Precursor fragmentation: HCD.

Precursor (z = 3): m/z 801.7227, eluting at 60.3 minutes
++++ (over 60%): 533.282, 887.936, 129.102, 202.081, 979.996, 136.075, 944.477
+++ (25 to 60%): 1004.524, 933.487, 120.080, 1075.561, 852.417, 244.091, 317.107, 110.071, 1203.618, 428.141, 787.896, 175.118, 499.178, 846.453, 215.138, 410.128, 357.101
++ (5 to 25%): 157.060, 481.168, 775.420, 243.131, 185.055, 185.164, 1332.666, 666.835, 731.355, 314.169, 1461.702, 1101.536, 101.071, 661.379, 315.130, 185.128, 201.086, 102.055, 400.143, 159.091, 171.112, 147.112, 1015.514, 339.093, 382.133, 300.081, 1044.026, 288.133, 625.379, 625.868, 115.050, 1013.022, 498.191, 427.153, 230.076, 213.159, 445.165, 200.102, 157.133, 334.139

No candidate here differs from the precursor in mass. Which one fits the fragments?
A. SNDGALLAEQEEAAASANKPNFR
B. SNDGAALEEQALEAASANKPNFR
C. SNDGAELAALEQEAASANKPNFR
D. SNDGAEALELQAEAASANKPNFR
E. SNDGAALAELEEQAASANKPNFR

Final answer: E, SNDGAALAELEEQAASANKPNFR. b and y ions matched: 15 for A, 17 for B, 20 for C, 15 for D and 24 for E.

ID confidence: secure
Fragment ions:
| m/z | ion |
|---|---|
| 101.07 | imm. Q |
| 102.06 | imm. E |
| 120.08 | imm. F |
| 157.13 | internal AL-CO |
| 175.12 | y1 |
| 185.06 | b2-NH3 |
| 185.13 | internal AL |
| 200.10 | internal QA |
| 201.09 | internal AE |
| 202.08 | b2 |
| 215.14 | internal EL-CO |
| 230.08 | internal ND |
| 243.13 | internal EL |
| 244.09 | internal DGA |
| 300.08 | b3-NH3 |
| 314.17 | internal LAE |
| 315.13 | internal DGAA |
| 317.11 | b3 |
| 357.10 | b4-NH3 |
| 427.15 | b5-H2O |
| 428.14 | b5-NH3 |
| 445.17 | b5 |
| 498.19 | b6-H2O |
| 499.18 | b6-NH3 |
| 533.28 | y4 |
| 661.38 | y5 |
| 666.84 | y12 2+ |
| 731.36 | y13 2+ |
| 775.42 | y6 |
| 787.90 | y14 2+ |
| 846.45 | y7 |
| 852.42 | y15 2+ |
| 887.94 | y16 2+ |
| 933.49 | y8 |
| 944.48 | y17 2+ |
| 980.00 | y18 2+ |
| 1004.52 | y9 |
| 1015.51 | y19 2+ |
| 1044.03 | y20 2+ |
| 1075.56 | y10 |
| 1101.54 | y21 2+ |
| 1203.62 | y11 |
| 1332.67 | y12 |
| 1461.70 | y13 |